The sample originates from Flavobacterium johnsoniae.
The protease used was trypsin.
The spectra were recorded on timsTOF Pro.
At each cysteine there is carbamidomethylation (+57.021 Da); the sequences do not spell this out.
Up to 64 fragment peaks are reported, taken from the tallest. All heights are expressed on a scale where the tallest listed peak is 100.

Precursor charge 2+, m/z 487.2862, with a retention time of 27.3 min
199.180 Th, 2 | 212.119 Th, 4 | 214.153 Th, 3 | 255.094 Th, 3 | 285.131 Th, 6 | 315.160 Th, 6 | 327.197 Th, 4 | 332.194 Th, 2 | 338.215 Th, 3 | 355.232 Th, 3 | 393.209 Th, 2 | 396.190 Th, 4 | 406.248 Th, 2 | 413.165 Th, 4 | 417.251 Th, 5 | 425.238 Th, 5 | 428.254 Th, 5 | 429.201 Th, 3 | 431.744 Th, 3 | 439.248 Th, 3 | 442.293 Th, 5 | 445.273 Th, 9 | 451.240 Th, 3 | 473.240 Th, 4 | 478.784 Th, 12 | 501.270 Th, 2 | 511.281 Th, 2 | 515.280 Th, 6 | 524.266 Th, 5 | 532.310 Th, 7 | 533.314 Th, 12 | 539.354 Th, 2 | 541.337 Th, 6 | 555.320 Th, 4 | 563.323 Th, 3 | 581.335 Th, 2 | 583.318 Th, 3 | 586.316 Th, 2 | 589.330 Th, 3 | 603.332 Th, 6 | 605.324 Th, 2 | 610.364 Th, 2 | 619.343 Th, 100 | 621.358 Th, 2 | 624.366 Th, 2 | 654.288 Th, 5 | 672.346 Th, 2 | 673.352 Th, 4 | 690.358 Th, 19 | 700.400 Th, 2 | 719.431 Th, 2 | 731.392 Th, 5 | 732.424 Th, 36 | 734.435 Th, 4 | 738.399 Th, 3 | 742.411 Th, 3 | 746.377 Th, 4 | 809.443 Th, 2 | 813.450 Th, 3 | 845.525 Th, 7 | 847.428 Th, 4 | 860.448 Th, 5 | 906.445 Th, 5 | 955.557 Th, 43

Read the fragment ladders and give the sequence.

Neutral mass 972.558 Da (precursor m/z 487.2862, 2+).

Reading from the C-terminal end, the y series starts at water plus a proton (19.018):
y ion 332.194: +313.176 = an open gap
y ion 445.273: +113.079 = L/I
y ion 532.310: +87.037 = S
y ion 619.343: +87.033 = S
y ion 732.424: +113.081 = L/I
y ion 845.525: +113.101 = L/I
Whole peptide (MH+) minus the last y ion: 128.04 = Q

Partial sequence: QLLSSL[gap 313.176]. Read L as L or I.

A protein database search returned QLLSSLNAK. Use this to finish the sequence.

Gap 313.176 -> NAK (313.175)
Its calculated mass is 972.560 Da, and the precursor gives 972.558.

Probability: 0.99
Assigned peaks:
* 332.194 = y3 +NAK
* 445.273 = y4 +L
* 532.310 = y5 +S
* 619.343 = y6 +S
* 732.424 = y7 +L
* 845.525 = y8 +L
* 355.232 = b3 +QLL
* 315.160 = y3-NH3
* 428.254 = y4-NH3
* 515.280 = y5-NH3
* 425.238 = b4-NH3
* 511.281 = b5-H2O
* 624.366 = b6-H2O
* 809.443 = b8-H2O
* 214.153 = a2